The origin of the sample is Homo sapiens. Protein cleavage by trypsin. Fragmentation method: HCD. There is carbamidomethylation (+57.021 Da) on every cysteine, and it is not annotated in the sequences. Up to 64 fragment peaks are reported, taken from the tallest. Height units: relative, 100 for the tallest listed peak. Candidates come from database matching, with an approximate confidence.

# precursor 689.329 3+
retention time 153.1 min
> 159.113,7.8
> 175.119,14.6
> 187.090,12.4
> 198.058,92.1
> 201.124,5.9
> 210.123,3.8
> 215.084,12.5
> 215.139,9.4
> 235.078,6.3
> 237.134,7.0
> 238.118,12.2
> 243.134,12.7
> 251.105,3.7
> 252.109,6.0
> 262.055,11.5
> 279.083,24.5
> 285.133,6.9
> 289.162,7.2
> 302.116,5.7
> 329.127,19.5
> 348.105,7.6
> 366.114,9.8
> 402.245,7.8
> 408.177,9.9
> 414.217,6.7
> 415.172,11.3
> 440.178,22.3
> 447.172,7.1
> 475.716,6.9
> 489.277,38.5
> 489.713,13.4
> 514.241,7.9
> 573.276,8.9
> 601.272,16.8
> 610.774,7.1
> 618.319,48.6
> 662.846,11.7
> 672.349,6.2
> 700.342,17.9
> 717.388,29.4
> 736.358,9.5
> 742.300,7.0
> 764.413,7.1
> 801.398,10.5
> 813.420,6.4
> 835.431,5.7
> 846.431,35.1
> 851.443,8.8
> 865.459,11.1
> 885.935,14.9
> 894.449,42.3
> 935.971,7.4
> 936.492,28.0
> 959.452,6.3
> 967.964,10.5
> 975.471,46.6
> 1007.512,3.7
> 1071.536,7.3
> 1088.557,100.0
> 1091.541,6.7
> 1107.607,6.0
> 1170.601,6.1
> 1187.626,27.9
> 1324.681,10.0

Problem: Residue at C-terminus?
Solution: Arginine (R).

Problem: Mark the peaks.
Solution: [(175.12, "y1"), (289.16, "y2"), (402.25, "y3"), (489.28, "y4"), (618.32, "y5"), (717.39, "y6"), (846.43, "y7"), (975.47, "y8"), (1088.56, "y9"), (1187.63, "y10"), (1324.68, "y11"), (662.85, "y11 2+"), (801.40, "y13 2+"), (894.45, "y15 2+"), (967.96, "y16 2+"), (279.08, "b2"), (366.11, "b3"), (440.18, "b7 2+"), (489.71, "b8 2+"), (610.77, "b10 2+"), (1071.54, "y9-NH3"), (1170.60, "y10-NH3"), (885.94, "y15-NH3 2+"), (935.97, "y16-CH4SO 2+"), (959.45, "y16-NH3 2+"), (215.08, "b2-CH4SO"), (302.12, "b3-CH4SO"), (348.11, "b3-H2O"), (447.17, "b4-H2O"), (201.12, "SL internal"), (215.14, "LE-CO internal"), (237.13, "HV internal"), (243.13, "LE internal"), (252.11, "NH internal"), (415.17, "YNH internal"), (514.24, "VYNH internal")]

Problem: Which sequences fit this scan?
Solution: MM(+15.99)SVYNHVLEEVESLNR, probability 85% / M(+15.99)MSVYNHVLEEVESLNR, probability 10%
The peaks do not settle the modification site.

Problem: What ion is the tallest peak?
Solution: The peak at m/z 1088.557 is the ion y9, which here means the last 9 residues (LEEVESLNR), charge 1+.